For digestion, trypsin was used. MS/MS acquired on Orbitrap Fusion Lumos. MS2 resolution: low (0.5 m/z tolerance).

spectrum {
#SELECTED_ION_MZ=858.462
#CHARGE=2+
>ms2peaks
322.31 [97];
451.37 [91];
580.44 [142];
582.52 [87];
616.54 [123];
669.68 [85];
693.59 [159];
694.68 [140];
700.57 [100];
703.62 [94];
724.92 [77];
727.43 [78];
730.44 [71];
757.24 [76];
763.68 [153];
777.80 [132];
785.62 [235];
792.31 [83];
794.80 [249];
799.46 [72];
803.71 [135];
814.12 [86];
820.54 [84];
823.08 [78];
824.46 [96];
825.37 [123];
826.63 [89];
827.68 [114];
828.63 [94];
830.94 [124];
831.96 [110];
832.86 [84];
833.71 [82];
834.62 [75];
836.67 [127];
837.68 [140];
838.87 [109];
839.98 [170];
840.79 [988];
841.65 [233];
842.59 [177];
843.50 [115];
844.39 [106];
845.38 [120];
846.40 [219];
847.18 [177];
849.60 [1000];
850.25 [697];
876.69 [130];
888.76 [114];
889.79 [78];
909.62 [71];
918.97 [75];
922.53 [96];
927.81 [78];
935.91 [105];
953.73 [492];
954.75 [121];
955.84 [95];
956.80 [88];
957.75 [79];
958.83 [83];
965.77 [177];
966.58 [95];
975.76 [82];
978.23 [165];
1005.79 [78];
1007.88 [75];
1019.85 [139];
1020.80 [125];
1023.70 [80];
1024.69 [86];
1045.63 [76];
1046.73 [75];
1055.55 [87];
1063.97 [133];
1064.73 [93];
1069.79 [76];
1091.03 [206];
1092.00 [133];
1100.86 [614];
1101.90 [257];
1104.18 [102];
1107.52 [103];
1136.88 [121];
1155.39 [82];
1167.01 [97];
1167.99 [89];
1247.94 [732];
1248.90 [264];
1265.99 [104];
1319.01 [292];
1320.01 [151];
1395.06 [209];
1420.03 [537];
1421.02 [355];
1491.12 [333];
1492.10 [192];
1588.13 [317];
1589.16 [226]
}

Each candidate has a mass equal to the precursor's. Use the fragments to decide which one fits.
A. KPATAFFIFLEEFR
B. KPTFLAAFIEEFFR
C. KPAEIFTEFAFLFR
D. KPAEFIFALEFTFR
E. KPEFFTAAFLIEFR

Chosen: A (KPATAFFIFLEEFR).

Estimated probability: 99%
Labelled peaks:
ion	m/z
precursor-H2O++	849.60
y6	840.79
y9	1247.94
y8	1100.86
y11	1420.03
y7	953.73
y11 13C	1421.02
y12	1491.12
y13	1588.13
y10	1319.01
y8 13C	1101.90
y13++	794.80
y6 13C	841.65
y13 13C	1589.16
b12	1395.06
y12 13C	1492.10
y5	693.59
b7	763.68
y10 13C	1320.01
y4	580.44
b8	876.69
b6	616.54
b10	1136.88
y7 13C	954.75
b11	1265.99
y2	322.31
y3	451.37
b9	1023.70
b9-H2O	1005.79